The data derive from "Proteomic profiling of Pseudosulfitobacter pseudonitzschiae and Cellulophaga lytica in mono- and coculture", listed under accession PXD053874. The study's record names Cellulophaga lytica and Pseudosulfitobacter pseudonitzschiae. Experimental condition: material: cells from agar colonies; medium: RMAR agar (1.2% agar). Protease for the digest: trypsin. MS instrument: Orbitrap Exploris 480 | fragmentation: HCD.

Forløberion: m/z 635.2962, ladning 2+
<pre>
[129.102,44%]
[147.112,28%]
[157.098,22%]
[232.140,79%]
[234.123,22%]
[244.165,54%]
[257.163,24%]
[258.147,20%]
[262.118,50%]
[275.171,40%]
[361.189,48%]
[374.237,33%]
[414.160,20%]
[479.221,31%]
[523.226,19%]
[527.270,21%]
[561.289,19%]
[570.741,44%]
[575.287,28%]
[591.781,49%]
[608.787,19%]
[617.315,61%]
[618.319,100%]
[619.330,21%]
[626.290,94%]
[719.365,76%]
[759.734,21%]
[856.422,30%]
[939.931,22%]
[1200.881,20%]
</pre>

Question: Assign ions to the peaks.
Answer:
232.140 y2 +GR
561.289 y5 +LTD
618.319 y6 +G
719.365 y7 +T
856.422 y8 +H
591.781 y11²⁺ +PND
414.160 b4
157.098 a2
626.290 precursor-H2O²⁺

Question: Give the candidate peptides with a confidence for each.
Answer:
#1 SPNDHTGLTDGR | 0.99

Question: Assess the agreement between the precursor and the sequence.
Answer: The error is +2.6 ppm, given a calculated m/z of 635.2945.

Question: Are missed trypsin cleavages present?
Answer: Zero.

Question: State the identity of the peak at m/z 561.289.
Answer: Identity of m/z 561.289: y5 - the last 5 residues (LTDGR), charge 1+.

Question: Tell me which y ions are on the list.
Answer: y2, y5, y6, y7, y8 and y11.